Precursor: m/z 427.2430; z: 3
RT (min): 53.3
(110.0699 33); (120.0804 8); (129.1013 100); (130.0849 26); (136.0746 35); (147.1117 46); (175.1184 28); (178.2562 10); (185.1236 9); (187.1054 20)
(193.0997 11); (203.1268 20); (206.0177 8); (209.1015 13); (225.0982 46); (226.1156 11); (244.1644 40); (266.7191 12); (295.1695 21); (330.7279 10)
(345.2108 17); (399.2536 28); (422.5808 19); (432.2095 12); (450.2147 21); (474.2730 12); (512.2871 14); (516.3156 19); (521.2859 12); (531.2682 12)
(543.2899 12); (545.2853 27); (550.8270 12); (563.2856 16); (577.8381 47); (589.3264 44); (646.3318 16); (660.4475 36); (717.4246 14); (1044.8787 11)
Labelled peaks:
  110.07 immonium H
  120.08 immonium F
  129.10 y1-H2O
  130.08 y1-NH3
  147.11 y1
  225.10 b2
  226.12 int PGA
  244.16 y2
  295.17 y5(2+)
  345.21 y3
  474.27 y4-H2O
  545.29 b6-H2O
  563.29 b6
  589.33 y5
  717.42 y6
Proposed peptide: HSPGAIKPFTPK
Confidence in the match: very high, 99%
Mods: none; Chemical formula: C60H94N16O15; Precursor mass error: -1.0 ppm; Explained intensity: 51%; Cleavages seen: 6 of 11; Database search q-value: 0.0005; Order not fixed by the main ion series: H1-S2, P3-I6, P8-F9

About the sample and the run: Sample details: organism: Saccharomyces cerevisiae. Cleaved with trypsin. Fragmentation | HCD.